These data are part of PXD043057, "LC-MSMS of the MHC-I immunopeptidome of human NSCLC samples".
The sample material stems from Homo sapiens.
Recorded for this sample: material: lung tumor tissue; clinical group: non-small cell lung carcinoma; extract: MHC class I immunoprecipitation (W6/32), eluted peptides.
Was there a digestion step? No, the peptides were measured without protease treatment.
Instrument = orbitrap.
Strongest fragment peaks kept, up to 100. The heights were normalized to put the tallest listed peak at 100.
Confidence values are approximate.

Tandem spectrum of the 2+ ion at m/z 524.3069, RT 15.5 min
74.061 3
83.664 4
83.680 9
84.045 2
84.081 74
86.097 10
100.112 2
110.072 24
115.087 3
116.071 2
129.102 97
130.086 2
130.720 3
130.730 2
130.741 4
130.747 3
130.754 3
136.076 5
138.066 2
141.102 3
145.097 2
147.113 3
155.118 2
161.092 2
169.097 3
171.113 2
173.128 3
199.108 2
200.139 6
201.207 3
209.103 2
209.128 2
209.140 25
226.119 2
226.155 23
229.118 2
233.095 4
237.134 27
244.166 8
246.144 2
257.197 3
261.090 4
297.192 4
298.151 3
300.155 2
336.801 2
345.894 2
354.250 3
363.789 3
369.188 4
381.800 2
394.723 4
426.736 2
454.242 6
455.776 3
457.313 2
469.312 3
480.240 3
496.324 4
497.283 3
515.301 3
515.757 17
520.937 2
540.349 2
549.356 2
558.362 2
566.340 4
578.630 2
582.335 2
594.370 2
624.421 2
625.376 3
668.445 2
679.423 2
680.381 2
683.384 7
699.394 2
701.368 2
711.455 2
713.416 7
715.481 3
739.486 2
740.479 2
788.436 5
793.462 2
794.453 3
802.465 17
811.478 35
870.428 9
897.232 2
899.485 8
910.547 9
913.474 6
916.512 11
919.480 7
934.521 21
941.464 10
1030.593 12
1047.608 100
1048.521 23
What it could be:
1. HVKTKHANL (firm, 99%)
Modified residues: none
Calculated mass: 1046.5985 Da
Precursor error: +0.7 ppm
Matched intensity: 48%
Bonds covered: 7 of 8
Precursor neutral mass: 1046.599 Da
Order not fixed by the main ion series: H6-A7
Annotation:
mz,ion
74.06,immonium T
84.08,immonium K-17
86.10,immonium L/I
110.07,immonium H
209.14,a2
229.12,y2-17
237.13,b2
246.14,y2
300.16,y3-17
454.24,y4
455.78,y8^2+
457.31,int(VKTK)
515.30,parent-18^2+
582.34,y5
594.37,b5
683.38,y6
713.42,b6-18
793.46,y7-18
794.45,y7-17
802.47,b7
811.48,y7
899.49,b8-17
910.55,y8
916.51,b8
1047.61,parent
Looks chimeric with: EMYKKAHAA, 2+, precursor 524.77. Ions: y2 161.09, b2 261.09, y3 298.15, y4 369.19, y5 497.28, y6 625.38, y7 788.44, y8 919.48